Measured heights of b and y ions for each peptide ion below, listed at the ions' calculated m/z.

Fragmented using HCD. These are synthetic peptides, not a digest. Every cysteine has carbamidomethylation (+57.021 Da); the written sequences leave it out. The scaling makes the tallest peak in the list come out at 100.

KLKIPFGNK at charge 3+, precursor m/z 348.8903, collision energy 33
147.113	49	y_1
242.186	63	b_2
261.156	31	y_2
281.653	34	y_5(2+)
318.177	89	y_3
370.281	17	b_3
465.246	100	y_4
483.365	6	b_4
562.298	80	y_5
675.382	17	y_6

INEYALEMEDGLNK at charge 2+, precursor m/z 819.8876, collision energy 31
147.113	7	y_1
228.134	75	b_2
261.156	24	y_2
357.177	77	b_3
374.240	6	y_3
431.261	41	y_4
520.240	9	b_4
546.288	28	y_5
591.277	14	b_5
675.331	24	y_6
704.361	3	b_6
806.371	63	y_7
833.404	3	b_7
935.414	79	y_8
1048.498	94	y_9
1119.535	100	y_10
1282.598	47	y_11
1411.641	26	y_12
1525.684	7	y_13

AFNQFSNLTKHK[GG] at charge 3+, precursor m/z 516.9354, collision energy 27
219.113	12	b_2
261.156	11	y_1
333.156	2	b_3
398.215	7	y_2
471.262	10	y_7(2+)
526.310	3	y_3
544.796	24	y_8(2+)
608.825	17	y_9(2+)
627.357	8	y_4
665.847	100	y_10(2+)
739.381	11	y_11(2+)
854.484	5	y_6
941.516	7	y_7
1088.585	9	y_8

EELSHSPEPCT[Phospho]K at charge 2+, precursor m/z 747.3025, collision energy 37
147.113	28	y_1
259.092	96	b_2
328.127	5	y_2
372.177	14	b_3
459.209	6	b_4
503.727	7	b_9(2+)
585.210	83	y_4
596.267	40	b_5
683.299	90	b_6
780.352	10	b_7
811.306	22	y_6
898.338	25	y_7
909.395	100	b_8
1006.448	8	b_9

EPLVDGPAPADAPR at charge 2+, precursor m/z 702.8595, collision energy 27
175.119	3	y_1
227.103	7	b_2
272.172	19	y_2
340.187	17	b_3
343.209	36	y_3
397.711	6	y_8(2+)
439.255	15	b_4
458.236	8	y_4
483.736	3	y_10(2+)
529.273	4	y_5
533.270	9	y_11(2+)
554.282	5	b_5
589.812	5	y_12(2+)
611.304	7	b_6
626.326	75	y_6
638.338	12	y_13(2+)
697.363	7	y_7
779.393	2	b_8
794.416	52	y_8
851.437	87	y_9
966.464	100	y_10
1062.510	2	b_11
1065.532	18	y_11
1178.616	6	y_12

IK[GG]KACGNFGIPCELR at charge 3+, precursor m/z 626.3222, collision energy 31
175.119	5	y_1
288.203	5	y_2
337.668	35	y_5(2+)
356.229	2	b_2
417.246	2	y_3
443.732	2	b_7(2+)
517.266	4	b_8(2+)
545.777	12	b_9(2+)
555.361	2	b_4
577.276	7	y_4
602.319	3	b_10(2+)
674.329	100	y_5
715.392	2	b_5
772.413	1	b_6
787.413	5	y_6
795.382	13	b_13(2+)
844.435	20	y_7
882.438	3	y_14(2+)
886.456	3	b_7
991.503	3	y_8
1033.525	2	b_8
1090.546	9	b_9
1203.630	3	b_10

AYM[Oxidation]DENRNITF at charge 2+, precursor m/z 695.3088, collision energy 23
166.086	14	y_1
235.108	10	b_2
267.134	99	y_2
380.218	3	y_3
382.143	9	b_3
494.261	1	y_4
505.703	29	b_8(2+)
562.245	50	b_9(2+)
578.259	16	y_9(2+)
612.769	100	b_10(2+)
626.213	4	b_5
650.362	4	y_5
659.790	6	y_10(2+)
740.256	2	b_6
764.405	10	y_6
893.448	6	y_7
896.357	6	b_7
1008.474	23	y_8
1010.400	21	b_8
1123.484	87	b_9
1155.510	15	y_9
1224.531	8	b_10

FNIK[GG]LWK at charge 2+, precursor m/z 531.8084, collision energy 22
147.113	47	y_1
262.119	100	b_2
333.192	46	y_2
375.203	32	b_3
401.253	7	y_5(2+)
446.276	37	y_3
617.341	21	b_4
688.414	78	y_4
730.425	33	b_5
801.498	98	y_5
915.541	32	y_6
916.504	51	b_6